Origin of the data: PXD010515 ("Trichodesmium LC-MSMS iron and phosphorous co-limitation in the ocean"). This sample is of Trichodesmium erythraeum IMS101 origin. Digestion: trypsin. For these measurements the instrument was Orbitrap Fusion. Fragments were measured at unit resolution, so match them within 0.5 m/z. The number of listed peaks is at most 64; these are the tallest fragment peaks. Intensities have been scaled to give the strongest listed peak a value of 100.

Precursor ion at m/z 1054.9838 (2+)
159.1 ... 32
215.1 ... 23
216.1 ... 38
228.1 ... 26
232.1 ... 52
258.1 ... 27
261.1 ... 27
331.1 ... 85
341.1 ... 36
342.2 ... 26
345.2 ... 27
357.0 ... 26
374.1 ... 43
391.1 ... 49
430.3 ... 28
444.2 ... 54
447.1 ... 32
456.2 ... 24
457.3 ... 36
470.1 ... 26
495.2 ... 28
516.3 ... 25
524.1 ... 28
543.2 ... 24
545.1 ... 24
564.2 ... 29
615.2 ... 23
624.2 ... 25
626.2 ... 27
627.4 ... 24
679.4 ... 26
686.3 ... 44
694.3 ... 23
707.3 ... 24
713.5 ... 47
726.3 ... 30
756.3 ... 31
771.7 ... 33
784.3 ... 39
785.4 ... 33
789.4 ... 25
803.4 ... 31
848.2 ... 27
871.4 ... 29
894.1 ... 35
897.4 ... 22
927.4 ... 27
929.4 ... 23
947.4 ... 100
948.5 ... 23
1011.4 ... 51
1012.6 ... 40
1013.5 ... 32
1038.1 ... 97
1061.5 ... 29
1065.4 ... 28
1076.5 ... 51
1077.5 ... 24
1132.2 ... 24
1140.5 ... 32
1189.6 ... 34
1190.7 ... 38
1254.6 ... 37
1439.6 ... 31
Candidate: NEM[Oxidation]SQSYLEYAM[Oxidation]SVIVGR (very strong)
Formula: C89H141N23O32S2; Calculated mass: 2107.9554 Da; Share of listed intensity explained: 22%; Bonds covered: 7 of 17; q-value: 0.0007; Protein's organism: Trichodesmium erythraeum
Matched peaks: y3 (331.1); y4 (444.2); y2 (232.1); y9 (1011.4); b3 (391.1); b3-NH3 (374.1); y9 13C (1012.6); a2 (216.1); y10 (1140.5); y5 (543.2); y2-NH3 (215.1)